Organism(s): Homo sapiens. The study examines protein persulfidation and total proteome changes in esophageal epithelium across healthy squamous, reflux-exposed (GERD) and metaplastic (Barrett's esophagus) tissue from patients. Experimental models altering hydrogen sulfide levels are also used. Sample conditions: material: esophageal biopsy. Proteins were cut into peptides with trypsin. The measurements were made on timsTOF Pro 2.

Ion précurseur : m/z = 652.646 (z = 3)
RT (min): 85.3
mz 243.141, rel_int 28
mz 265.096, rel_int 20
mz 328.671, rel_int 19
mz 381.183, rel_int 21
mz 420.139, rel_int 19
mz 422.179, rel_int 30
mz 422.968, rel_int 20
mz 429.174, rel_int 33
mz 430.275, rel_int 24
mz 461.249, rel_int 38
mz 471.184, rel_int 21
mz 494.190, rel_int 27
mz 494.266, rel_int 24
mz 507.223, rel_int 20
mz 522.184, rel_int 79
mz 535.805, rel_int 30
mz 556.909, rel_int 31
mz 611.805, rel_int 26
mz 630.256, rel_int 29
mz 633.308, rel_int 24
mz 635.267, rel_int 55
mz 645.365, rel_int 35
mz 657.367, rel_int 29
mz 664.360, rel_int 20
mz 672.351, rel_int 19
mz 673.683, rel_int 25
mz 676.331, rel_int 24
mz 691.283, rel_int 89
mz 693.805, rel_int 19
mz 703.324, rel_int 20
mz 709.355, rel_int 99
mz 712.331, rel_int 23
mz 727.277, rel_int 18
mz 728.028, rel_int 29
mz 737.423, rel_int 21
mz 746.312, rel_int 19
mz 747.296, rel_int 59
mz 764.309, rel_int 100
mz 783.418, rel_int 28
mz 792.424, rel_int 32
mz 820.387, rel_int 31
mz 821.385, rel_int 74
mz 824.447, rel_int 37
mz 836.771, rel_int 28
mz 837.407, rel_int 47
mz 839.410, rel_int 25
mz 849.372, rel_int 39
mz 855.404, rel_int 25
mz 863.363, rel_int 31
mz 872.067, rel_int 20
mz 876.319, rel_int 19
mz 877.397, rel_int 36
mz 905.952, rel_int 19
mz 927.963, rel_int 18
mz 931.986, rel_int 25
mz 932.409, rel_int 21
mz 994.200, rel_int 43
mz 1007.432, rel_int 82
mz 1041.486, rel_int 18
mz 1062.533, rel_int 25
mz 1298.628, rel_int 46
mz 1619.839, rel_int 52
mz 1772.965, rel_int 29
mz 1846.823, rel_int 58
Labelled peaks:
381.183 y3 +SM[Oxidation]K
494.266 y4 +L
709.355 y6 +SQ
837.407 y7 +Q
927.963 y15(2+)
522.184 b4
635.267 b5 +L
764.309 b6 +E
877.397 b7 +I
820.387 y7-NH3
1062.533 y9-NH3
746.312 b6-H2O
747.296 b6-NH3
494.190 a4
First choice: TM[Dioxidation]QELEIELQSQLSM[Oxidation]K
Confidence in the match: 0.85
Next best: nothing close
Molecular formula: C80H138N20O32S2
Calculated mass: 1954.9227 Da
Share of listed intensity explained: 29%
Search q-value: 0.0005
Source protein: Keratin, type I cytoskeletal 15 (KRT15, P19012)